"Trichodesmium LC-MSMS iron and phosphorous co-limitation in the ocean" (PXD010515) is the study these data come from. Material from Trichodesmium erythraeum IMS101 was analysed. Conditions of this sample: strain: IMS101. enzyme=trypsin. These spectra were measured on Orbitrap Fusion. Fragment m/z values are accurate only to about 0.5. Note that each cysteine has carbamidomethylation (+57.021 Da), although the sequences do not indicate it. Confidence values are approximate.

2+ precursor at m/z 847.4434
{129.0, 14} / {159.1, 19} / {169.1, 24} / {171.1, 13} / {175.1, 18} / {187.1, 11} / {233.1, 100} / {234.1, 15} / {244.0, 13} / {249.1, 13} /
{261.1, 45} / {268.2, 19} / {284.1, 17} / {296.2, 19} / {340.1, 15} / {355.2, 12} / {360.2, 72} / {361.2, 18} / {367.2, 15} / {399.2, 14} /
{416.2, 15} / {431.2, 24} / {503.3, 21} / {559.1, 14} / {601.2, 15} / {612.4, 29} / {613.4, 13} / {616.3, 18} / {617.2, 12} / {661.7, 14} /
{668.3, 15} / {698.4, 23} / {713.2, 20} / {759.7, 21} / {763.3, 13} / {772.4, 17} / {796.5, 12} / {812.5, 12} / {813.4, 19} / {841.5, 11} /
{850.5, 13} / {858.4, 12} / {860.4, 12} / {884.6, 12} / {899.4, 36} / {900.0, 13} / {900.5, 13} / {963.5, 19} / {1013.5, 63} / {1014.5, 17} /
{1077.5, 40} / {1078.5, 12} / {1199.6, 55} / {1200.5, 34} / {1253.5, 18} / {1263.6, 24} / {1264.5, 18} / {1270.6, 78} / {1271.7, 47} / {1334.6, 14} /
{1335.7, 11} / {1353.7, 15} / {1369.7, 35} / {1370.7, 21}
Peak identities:
mz,ion
175.1,y1 +R
416.2,y4 +GLA
503.3,y5 +S
616.3,y6 +I
763.3,y7 +M[+15.9949]
963.5,y9 +SL
1077.5,y10 +N
1263.6,y11 +W
1334.6,y12 +A
261.1,b2 +M[+15.9949]I
360.2,b3 +V
431.2,b4 +A
617.2,b5 +W
399.2,y4-NH3
233.1,a2
159.1,immonium W
361.2,b3 13C
1264.5,y11 13C
Proposed peptide: M[+15.9949]IVAWNSLM[+15.9949]ISGLAR [confident, 99%]
Mods: oxidation on M1 and oxidation on M9
Formula: C74H124N20O21S2
Backbone bonds with an ion: 10 of 14
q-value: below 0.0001
Taxon: Trichodesmium erythraeum
Precursor neutral mass: 1692.872 Da